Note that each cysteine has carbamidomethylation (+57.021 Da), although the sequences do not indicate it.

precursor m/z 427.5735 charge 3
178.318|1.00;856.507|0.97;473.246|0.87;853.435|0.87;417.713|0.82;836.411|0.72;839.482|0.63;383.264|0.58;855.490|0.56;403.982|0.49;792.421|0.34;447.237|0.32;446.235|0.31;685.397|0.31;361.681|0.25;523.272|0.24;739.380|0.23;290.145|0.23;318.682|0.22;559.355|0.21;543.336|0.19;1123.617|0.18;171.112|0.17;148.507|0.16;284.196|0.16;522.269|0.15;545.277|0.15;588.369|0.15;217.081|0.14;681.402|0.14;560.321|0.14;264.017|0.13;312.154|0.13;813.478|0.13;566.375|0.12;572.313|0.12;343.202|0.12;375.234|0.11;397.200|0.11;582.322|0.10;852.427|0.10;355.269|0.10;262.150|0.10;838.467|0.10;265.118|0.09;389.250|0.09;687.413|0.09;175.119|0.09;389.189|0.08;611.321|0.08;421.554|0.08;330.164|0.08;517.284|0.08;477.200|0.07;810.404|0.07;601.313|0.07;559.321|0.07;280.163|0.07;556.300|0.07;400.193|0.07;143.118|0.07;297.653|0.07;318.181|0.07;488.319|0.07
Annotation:
175.119: y1 +R
389.250: y3 +LT
488.319: y4 +V
559.355: y5 +A
687.413: y6 +Q
543.336: z5
582.322: z11^2+
297.653: b6^2+
361.681: b7^2+ +Q
397.200: b8^2+ +A
611.321: c6
739.380: c7 +Q
1123.617: c11
312.154: c3-H
Match: THGGQIQAVLTR
Probability correct: 0.90
Could also be: none
Elemental formula: C54H93N19O17
Precursor mass error: -0.8 ppm
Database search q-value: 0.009
Neutral mass: 1279.699 Da
Stretches of unproven order: H2-I6, L10-T11
Looks chimeric with: VALVPSGGR, charge 2, m/z 428.26; its peaks: b2 171.112, b3 284.196, b4 383.264, y5 473.246, y6 572.313, y7 685.397

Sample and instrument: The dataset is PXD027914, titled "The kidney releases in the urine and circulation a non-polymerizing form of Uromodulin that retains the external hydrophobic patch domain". The peptides come from proteins digested with trypsin. Dissociation method: EThcD.